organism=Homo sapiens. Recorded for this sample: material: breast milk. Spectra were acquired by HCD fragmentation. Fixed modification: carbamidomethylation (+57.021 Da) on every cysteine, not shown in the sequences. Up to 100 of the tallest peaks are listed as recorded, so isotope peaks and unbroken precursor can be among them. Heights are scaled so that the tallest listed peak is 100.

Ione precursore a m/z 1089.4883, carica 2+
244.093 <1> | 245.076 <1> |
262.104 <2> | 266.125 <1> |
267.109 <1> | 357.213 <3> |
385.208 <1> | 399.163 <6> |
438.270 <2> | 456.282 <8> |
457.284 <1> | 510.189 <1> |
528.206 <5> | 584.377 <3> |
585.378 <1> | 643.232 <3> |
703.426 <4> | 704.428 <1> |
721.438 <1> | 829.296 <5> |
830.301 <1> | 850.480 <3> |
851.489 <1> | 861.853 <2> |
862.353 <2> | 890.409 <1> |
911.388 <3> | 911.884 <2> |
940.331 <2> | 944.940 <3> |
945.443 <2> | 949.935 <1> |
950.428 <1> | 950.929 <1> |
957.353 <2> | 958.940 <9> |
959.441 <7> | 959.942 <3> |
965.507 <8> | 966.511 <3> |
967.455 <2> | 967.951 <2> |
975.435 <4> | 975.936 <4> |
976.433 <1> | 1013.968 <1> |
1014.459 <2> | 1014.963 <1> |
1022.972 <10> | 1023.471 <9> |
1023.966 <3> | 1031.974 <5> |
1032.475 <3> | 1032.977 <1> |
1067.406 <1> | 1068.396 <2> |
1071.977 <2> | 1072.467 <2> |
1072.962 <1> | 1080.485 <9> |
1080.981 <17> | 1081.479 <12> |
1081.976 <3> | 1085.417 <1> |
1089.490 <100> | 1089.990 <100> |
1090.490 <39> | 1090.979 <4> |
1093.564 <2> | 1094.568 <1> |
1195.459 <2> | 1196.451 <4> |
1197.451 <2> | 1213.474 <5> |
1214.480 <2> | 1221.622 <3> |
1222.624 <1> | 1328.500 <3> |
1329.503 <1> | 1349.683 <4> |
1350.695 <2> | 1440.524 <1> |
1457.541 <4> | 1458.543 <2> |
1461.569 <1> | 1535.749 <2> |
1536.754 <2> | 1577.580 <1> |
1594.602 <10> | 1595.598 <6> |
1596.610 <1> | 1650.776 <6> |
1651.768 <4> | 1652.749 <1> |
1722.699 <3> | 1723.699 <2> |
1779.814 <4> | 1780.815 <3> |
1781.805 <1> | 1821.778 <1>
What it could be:
#1 VEKVKHEDQQQGEDEHQD (secure, 99%)
PTMs: none
Elemental formula: C88H136N28O37
Mass error: -0.0 ppm
Intensity explained: 94%
Backbone bonds with an ion: 15 of 17
Protein match: Beta-casein (CSN2, P05814)
Location: 36-53
Protein's organism: Homo sapiens
Neutral mass: 2176.962 Da
Assignments:
m/z 244.093: y2-H2O
m/z 245.076: y2-NH3
m/z 262.104: y2
m/z 266.125: HQ internal
m/z 267.109: HE internal
m/z 357.213: b3
m/z 399.163: y3
m/z 438.270: b4-H2O
m/z 456.282: b4
m/z 457.284: b4 iso1
m/z 528.206: y4
m/z 584.377: b5
m/z 585.378: b5 iso1
m/z 643.232: y5
m/z 703.426: b6-H2O
m/z 704.428: b6-H2O iso1
m/z 721.438: b6
m/z 829.296: y7
m/z 830.301: y7 iso1
m/z 850.480: b7
m/z 851.489: b7 iso1
m/z 861.853: y14++
m/z 862.353: y14++ iso1
m/z 890.409: b15++
m/z 911.388: y15++
m/z 911.884: y15++ iso1
m/z 940.331: y8-NH3
m/z 949.935: b16-H2O++
m/z 957.353: y8
m/z 958.940: b16++
m/z 959.441: b16++ iso1
m/z 959.942: b16++ iso2
m/z 965.507: b8
m/z 966.511: b8 iso1
m/z 975.435: y16++
m/z 975.936: y16++ iso1
m/z 976.433: y16++ iso2
m/z 1013.968: b17-H2O++
m/z 1014.459: b17-NH3++
m/z 1014.963: b17-NH3++ iso1
m/z 1022.972: b17++
m/z 1023.471: b17++ iso1
m/z 1023.966: b17++ iso2
m/z 1067.406: y9-H2O
m/z 1068.396: y9-NH3
m/z 1080.485: parent-H2O++
m/z 1080.981: parent-NH3++
m/z 1081.479: parent-NH3++ iso1
m/z 1081.976: parent-NH3++ iso2
m/z 1085.417: y9
m/z 1089.490: parent++
m/z 1089.990: parent++ iso1
m/z 1090.490: parent++ iso2
m/z 1093.564: b9
m/z 1094.568: b9 iso1
m/z 1195.459: y10-H2O
m/z 1196.451: y10-NH3
m/z 1197.451: y10-NH3 iso1
m/z 1213.474: y10
m/z 1214.480: y10 iso1
m/z 1221.622: b10
m/z 1222.624: b10 iso1
m/z 1328.500: y11
m/z 1329.503: y11 iso1
m/z 1349.683: b11
m/z 1350.695: b11 iso1
m/z 1440.524: y12-NH3
m/z 1457.541: y12
m/z 1458.543: y12 iso1
m/z 1535.749: b13
m/z 1536.754: b13 iso1
m/z 1577.580: y13-NH3
m/z 1594.602: y13
m/z 1595.598: y13 iso1
m/z 1596.610: y13 iso2
m/z 1650.776: b14
m/z 1651.768: b14 iso1
m/z 1722.699: y14
m/z 1723.699: y14 iso1
m/z 1779.814: b15
m/z 1780.815: b15 iso1
m/z 1781.805: b15 iso2
m/z 1821.778: y15